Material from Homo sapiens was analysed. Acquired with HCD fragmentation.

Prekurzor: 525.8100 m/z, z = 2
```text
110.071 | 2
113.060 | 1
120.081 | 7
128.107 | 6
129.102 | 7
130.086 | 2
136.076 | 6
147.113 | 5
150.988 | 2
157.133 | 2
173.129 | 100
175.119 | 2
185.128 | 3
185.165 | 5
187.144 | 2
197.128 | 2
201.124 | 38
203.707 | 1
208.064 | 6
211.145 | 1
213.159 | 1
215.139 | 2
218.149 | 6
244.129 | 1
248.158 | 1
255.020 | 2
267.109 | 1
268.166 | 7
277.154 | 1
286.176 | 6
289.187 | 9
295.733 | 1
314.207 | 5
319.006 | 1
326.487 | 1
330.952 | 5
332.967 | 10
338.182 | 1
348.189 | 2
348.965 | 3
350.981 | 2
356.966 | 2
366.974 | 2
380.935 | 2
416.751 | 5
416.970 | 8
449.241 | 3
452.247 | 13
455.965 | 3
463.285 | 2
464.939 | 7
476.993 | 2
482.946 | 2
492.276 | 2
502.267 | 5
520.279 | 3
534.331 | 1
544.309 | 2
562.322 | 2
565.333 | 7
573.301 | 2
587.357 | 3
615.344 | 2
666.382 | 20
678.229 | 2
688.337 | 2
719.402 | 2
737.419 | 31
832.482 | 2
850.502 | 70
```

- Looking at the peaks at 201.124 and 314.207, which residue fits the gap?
  Delta = 113.083; match: leucine or isoleucine (L/I) (residue mass 113.084).

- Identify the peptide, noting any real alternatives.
  TVLATLYAAK
Confidence: 90%

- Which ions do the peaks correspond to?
  129.102 [y1-H2O], 130.086 [y1-NH3], 136.076 [imm Y], 147.113 [y1], 157.133 [int LA-CO], 173.129 [a2], 185.128 [int LA], 185.165 [int VL-CO], 187.144 [int TL-CO], 197.128 [int TL-H2O], 201.124 [b2], 213.159 [int VL], 215.139 [int TL], 218.149 [y2], 268.166 [int LAT-H2O], 277.154 [int LY], 286.176 [int LAT], 289.187 [y3], 314.207 [b3], 348.189 [int LYA], 416.751 [y8-H2O(2+)], 449.241 [int ATLY], 452.247 [y4], 565.333 [y5], 666.382 [y6], 719.402 [y7-H2O], 737.419 [y7], 850.502 [y8]

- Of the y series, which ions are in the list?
  y1, y2, y3, y4, y5, y6, y7 and y8.

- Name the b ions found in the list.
  b2 and b3.

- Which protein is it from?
  BTB/POZ domain-containing protein 3 (BTBD3, Q9Y2F9), residues 192 to 201 (other genes whose proteins hold it: 1).